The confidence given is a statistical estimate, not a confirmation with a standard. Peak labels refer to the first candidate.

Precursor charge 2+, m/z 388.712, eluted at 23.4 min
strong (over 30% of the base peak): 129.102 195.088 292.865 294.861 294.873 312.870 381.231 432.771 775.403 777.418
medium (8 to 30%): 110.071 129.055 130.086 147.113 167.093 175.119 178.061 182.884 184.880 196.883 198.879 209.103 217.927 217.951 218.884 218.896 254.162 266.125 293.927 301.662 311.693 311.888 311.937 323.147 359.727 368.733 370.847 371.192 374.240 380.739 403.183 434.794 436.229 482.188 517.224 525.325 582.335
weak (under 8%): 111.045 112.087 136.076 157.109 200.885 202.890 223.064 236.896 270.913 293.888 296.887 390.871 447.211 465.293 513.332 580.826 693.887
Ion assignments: y1 (147.11); y3 (374.24); y5 (582.34); b2 (195.09); b3 (266.13); b4 (403.18); b5 (517.22); y1-H2O (129.10); y1-NH3 (130.09); a2 (167.09); imm(H) (110.07)
Sequence: GHAHNIK, 0.95
Formula: C33H53N13O9
Theoretical neutral mass: 775.4089 Da
Order not fixed by the main ion series: G1-H2

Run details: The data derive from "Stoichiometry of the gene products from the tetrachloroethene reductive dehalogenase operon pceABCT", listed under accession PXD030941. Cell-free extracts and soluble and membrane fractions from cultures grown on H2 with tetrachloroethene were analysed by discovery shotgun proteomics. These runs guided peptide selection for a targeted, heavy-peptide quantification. Proteolysis: trypsin. Data were collected on Orbitrap Exploris 480.